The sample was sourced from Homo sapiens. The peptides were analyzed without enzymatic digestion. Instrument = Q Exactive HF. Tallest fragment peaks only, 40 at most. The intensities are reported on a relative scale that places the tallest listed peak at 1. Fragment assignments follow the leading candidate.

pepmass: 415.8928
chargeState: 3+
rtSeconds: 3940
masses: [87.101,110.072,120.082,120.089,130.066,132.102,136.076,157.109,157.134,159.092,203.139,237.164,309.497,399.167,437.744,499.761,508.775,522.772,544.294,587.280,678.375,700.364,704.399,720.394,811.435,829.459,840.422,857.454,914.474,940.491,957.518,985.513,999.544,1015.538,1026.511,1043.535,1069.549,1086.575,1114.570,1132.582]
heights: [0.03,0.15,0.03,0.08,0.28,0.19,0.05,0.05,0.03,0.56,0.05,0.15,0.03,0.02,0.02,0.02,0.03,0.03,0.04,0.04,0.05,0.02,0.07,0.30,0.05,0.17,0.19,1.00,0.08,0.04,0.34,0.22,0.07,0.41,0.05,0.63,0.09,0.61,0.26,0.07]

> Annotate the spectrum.
imm H at 110.072, imm F at 120.082, y(1) at 132.102, imm Y at 136.076, imm W at 159.092, y(2) at 203.139, b(5) at 720.394, a(6) at 829.459, b(6)-NH3 at 840.422, b(6) at 857.454, a(7) at 1015.538, b(7)-NH3 at 1026.511, b(7) at 1043.535, a(8) at 1086.575, b(8) at 1114.570

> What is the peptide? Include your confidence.
RPFYRHWAI
How sure: very high
Alternative assignments: nothing close

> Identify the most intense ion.
m/z 857.454 is due to b(6), that is, the first 6 residues (RPFYRH), charge 1+.

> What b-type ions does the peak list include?
b5, b6, b7 and b8.

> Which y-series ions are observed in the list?
y1 and y2.